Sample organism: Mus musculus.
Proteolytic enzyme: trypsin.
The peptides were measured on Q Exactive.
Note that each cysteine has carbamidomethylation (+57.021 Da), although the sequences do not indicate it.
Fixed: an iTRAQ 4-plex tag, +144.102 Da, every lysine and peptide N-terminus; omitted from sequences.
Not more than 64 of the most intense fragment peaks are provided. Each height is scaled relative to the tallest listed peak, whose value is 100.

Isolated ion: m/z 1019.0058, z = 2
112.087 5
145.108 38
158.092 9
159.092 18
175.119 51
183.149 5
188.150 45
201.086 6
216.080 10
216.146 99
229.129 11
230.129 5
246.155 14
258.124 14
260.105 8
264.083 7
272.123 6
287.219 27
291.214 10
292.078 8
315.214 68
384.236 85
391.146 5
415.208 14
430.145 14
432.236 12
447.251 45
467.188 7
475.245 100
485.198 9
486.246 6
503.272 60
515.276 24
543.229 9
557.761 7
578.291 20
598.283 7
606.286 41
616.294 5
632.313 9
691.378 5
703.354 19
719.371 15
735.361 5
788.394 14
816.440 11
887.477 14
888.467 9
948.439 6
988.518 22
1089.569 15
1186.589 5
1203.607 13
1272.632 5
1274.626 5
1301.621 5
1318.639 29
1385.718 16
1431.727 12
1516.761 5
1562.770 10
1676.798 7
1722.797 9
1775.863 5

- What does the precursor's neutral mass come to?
  From (m/z − 1.00728) × 2 we get 2035.997 Da.

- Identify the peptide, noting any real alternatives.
  AVCMLS[+27.9949]NTTAIAEAWAR
Certainty: probable, 90%

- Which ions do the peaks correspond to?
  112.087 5 Imm-R-NH3
145.108 38 intact tag
158.092 9 y1-NH3
159.092 18 Imm-W
175.119 51 y1
183.149 5 unknown
188.150 45 a1
201.086 6 int AE
216.080 10 unknown
216.146 99 b1
229.129 11 y2-NH3
230.129 5 int AW-CO
246.155 14 y2
258.124 14 int AW
260.105 8 int VC
264.083 7 int CM-CO
272.123 6 int AEA
287.219 27 a2
291.214 10 unknown
292.078 8 int CM
315.214 68 b2
384.236 85 unknown
391.146 5 int VCM
415.208 14 y3-NH3
430.145 14 unknown
432.236 12 y3
447.251 45 a3
467.188 7 unknown
475.245 100 b3
485.198 9 unknown
486.246 6 y4-NH3
503.272 60 y4
515.276 24 unknown
543.229 9 unknown
557.761 7 unknown
578.291 20 a4
598.283 7 unknown
606.286 41 b4
616.294 5 unknown
632.313 9 y5
691.378 5 a5
703.354 19 y6
719.371 15 b5
735.361 5 unknown
788.394 14 unknown
816.440 11 y7
887.477 14 y8
888.467 9 unknown
948.439 6 b7
988.518 22 y9
1089.569 15 y10
1186.589 5 y11-NH3
1203.607 13 y11
1272.632 5 unknown
1274.626 5 unknown
1301.621 5 y12-NH3
1318.639 29 y12
1385.718 16 unknown
1431.727 12 y13
1516.761 5 unknown
1562.770 10 y14
1676.798 7 unknown
1722.797 9 y15
1775.863 5 unknown

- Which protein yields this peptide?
  Tubulin alpha-1A chain (Tuba1a, P68369), residues 374 to 390 (shared; other genes: 6).

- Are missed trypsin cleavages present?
  Zero missed sites.

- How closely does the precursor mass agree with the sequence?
  Using the theoretical m/z of 1019.0043, one obtains an error of +1.4 ppm.